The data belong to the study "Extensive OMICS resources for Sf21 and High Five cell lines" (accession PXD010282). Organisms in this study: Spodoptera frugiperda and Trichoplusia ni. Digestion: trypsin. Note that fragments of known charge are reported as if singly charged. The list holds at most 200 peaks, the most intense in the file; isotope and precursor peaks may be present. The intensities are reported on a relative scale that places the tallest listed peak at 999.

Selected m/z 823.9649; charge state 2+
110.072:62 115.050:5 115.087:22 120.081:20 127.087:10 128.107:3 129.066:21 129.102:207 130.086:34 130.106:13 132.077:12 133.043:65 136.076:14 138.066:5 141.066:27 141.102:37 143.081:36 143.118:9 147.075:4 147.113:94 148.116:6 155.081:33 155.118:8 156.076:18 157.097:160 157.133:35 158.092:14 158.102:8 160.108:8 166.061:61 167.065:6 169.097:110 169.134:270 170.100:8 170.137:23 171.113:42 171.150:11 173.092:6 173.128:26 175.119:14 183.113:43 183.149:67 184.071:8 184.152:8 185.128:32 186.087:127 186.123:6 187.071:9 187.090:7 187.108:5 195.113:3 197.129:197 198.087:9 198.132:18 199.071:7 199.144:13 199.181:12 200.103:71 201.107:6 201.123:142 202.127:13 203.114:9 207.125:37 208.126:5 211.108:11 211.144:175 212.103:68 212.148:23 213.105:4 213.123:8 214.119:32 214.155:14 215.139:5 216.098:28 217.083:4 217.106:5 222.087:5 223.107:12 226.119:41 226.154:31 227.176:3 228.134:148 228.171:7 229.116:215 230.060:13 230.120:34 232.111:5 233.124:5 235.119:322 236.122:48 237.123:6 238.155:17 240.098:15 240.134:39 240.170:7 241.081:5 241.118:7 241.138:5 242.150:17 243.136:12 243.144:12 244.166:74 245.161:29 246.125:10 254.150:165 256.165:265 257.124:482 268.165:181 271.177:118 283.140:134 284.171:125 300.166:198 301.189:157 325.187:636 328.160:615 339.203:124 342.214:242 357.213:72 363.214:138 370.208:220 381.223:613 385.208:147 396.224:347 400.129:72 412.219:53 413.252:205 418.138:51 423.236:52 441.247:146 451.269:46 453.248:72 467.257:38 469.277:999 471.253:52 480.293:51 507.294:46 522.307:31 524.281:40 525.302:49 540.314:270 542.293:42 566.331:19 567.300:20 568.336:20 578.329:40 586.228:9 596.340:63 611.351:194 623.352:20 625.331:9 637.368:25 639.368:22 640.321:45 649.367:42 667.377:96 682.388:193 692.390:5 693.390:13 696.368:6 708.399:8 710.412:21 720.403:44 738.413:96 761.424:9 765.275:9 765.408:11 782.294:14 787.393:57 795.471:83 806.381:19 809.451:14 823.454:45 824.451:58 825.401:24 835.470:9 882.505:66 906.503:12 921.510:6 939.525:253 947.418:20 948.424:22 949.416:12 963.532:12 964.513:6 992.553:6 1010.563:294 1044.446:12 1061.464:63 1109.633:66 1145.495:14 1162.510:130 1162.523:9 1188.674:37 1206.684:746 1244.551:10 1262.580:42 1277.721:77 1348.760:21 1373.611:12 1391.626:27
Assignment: LGGAAAPVAGSLAAAPAGPK (0.99)
Modified residues: none; Theoretical neutral mass: 1645.9152 Da; Precursor mass error: +0.1 ppm; Matched intensity: 49%; Bonds covered: 17 of 19; Order not fixed by the main ion series: L1-G2, P16-A17
Fragment annotation: y5 at 469.277 | y14 at 1206.684 | int. PVAG at 325.187 | int. GGAA at 257.124 | y12 at 1010.563 | y6 at 540.314 | int. LAA at 256.165 | y11 at 939.525 | a5 at 342.214 | b5 at 370.208 | y1-H2O at 129.102 | a6 at 413.252 | y7 at 611.351 | y8 at 682.388 | int. APV at 268.165 | y3 at 301.189 | b3 at 228.134 | b6 at 441.247 | int. GGA at 186.087 | int. AAPV at 339.203 | y1 at 147.113 | y9 at 795.471 | y15 at 1277.721 | y2 at 244.166 | int. GAA at 200.103 | y13 at 1109.633 | y10 at 882.505 | int. PVAGS at 412.219 | b6-H2O at 423.236 | int. PVAGSL at 525.302 | b2 at 171.113 | int. PAG at 226.119 | int. AAP at 240.134 | y14-H2O at 1188.674 | y1-NH3 at 130.086 | int. AAA at 214.119 | y2-H2O at 226.154 | int. AGS at 216.098 | b8 at 637.368 | y15++ at 639.368 | y16 at 1348.760 | y1-H2O iso1 at 130.106 | int. AGS-H2O at 198.087 | a2 at 143.118 | b9 at 708.399 | int. GGA iso1 at 187.090 | y11-H2O at 921.510 | y1 iso1 at 148.116 | y12-H2O at 992.553 | int. GAA iso1 at 201.107